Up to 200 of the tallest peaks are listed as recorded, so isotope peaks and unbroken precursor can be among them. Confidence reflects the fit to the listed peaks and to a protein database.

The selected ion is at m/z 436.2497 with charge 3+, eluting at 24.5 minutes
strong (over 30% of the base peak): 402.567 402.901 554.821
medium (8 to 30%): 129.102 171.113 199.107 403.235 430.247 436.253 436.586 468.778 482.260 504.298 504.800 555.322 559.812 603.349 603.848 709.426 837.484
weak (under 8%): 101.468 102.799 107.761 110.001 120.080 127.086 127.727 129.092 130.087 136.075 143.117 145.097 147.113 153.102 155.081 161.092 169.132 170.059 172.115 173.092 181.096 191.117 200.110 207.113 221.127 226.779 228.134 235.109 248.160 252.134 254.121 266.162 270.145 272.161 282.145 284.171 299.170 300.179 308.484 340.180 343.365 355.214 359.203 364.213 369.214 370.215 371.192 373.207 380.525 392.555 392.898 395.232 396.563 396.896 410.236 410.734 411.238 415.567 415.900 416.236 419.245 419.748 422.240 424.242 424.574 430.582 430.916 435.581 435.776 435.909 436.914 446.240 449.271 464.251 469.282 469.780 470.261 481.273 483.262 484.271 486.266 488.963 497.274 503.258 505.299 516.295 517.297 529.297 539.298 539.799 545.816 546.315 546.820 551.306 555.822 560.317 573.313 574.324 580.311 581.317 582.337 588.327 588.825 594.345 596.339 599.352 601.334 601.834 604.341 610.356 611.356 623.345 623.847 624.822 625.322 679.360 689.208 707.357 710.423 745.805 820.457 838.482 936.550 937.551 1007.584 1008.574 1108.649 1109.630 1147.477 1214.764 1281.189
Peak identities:
y1 +K: 147.113
y2 +T: 248.160
y3 +F: 395.232
y4 +S: 482.260
y5 +K: 610.356
y6 +V: 709.426
y6^2: 355.214
y7 +Q: 837.484
y7^2: 419.245
y8 +V: 936.550
y8^2: 468.778
y9 +A: 1007.584
y9^2: 504.298
y10^2 +T: 554.821
y10^3: 370.215
y11^2 +P: 603.349
y11^3: 402.567
b2 +TP: 199.107
b4 +TA: 371.192
b5 +V: 470.261
y1-H2O: 129.102
y1-NH3: 130.087
y4-H2O: 464.251
y7-NH3: 820.457
y7-H2O^2: 410.236
y10-H2O^2: 545.816
y11-H2O^2: 594.345
b2-H2O: 181.096
b3-H2O: 282.145
b6-H2O: 580.311
a2: 171.113
a3: 272.161
prec-H2O^3: 430.247
prec^3: 436.253
int TA-CO: 145.097
int TA-H2O: 155.081
int TA: 173.092
int SF-CO: 207.113
int VQ: 228.134
int SF: 235.109
int PTA-H2O: 252.134
int PTA: 270.145
int AVQ: 299.170
int PTAV: 369.214
int PTAVQ: 497.274
int PTAVQV: 596.339
immonium F: 120.080
a2 13C: 172.115
b2 13C: 200.110
y11^3 13C: 402.901
y11^3 13C2: 403.235
y7-H2O^2 13C: 410.734
y7-H2O^2 13C2: 411.238
y7^2 13C: 419.748
prec-H2O^3 13C: 430.582
prec-H2O^3 13C2: 430.916
prec^3 13C: 436.586
y8^2 13C: 469.282
y8^2 13C2: 469.780
y4 13C: 483.262
y9^2 13C: 504.800
y9^2 13C2: 505.299
y10-H2O^2 13C: 546.315
y10-H2O^2 13C2: 546.820
y10^2 13C: 555.322
y10^2 13C2: 555.822
y11^2 13C: 603.848
y5 13C: 611.356
y7 13C: 838.482
y8 13C: 937.551
Hits:
1) TPTAVQVKSFTK (99%)
Mods: none; Calculated mass: 1305.7293 Da; Residues whose order the peaks leave open: none

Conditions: Sample details: run type: standard. Precursors were fragmented using HCD. The peptides are synthetic standards.